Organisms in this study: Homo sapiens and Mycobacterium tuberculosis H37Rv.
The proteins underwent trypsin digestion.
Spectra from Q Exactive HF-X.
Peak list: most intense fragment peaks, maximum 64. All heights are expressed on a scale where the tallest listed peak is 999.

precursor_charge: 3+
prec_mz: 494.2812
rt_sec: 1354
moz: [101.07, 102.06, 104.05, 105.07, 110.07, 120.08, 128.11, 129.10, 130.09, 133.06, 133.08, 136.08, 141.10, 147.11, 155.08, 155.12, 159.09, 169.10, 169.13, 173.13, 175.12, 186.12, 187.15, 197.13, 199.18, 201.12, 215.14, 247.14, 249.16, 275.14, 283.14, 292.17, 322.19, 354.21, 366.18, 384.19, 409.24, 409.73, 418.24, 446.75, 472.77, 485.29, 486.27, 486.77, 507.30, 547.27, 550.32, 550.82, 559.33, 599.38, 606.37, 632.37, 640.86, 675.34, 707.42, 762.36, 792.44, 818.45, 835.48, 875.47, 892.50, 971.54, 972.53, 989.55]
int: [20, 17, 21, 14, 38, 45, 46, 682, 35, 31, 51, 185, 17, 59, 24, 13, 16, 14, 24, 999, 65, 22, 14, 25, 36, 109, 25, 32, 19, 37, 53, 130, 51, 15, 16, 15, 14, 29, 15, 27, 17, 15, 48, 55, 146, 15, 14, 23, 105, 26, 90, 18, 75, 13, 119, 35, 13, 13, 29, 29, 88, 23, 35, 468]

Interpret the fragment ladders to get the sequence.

The precursor has m/z 494.2812 and charge 3+, which gives a neutral mass of 1479.822 Da.

y series, C-terminal end first, starting from the mass of water plus a proton (19.018):
y1 175.12: +156.10 = R
y2 322.19: +147.07 = F
y3 507.30: +185.11 = K(+57.02)
y4 606.37: +99.07 = V
y5 707.42: +101.05 = T
y6 835.48: +128.06 = Q
y7 892.50: +57.02 = G
y8 989.55: +97.05 = P
From the final y ion to the full peptide (MH+): 491.28 = residues not identified by this step

Stepping through the b ions from the N-terminus, beginning from a proton (1.007):
b2 201.12: +200.11 = tentatively L/I + S, or T + V, order unknown
b? 875.47: +674.35 = residues not identified by this step

Joining the ladders at b 201.12 and y 989.55: 291.17 = tentatively K + Y, order unknown

Putting the steps together: <200.11><291.17>PGQTVK[+57.0215]FR. This is not a full sequence.

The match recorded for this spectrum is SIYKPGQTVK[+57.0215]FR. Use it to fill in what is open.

Gap 200.11 -> SI (200.116)
Gap 291.17 -> YK (291.158)
Peptide mass: 1479.820 Da (calculated).

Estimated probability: 90%
Ions assigned: a2 (173.13); y8 (989.55); Imm-Y (136.08); y3 (507.30); int YK (292.17); y5 (707.42); b2 (201.12); y9++ (559.33); y4 (606.37); y7 (892.50); y10++ (640.86); y1 (175.12); y8-NH3++ (486.77); int PGQ (283.14); y2 (322.19); y8-H2O++ (486.27); Imm-F (120.08); y8-NH3 (972.53); y6 (835.48); y6-NH3++ (409.73); b8 (875.47); y7++ (446.75); int PG (155.08); y8-H2O (971.54); y9-NH3++ (550.82); Imm-Q (101.07); int PGQT (384.19); y5++ (354.21); y6++ (418.24); y9-H2O++ (550.32); y6-H2O++ (409.24); y6-NH3 (818.45)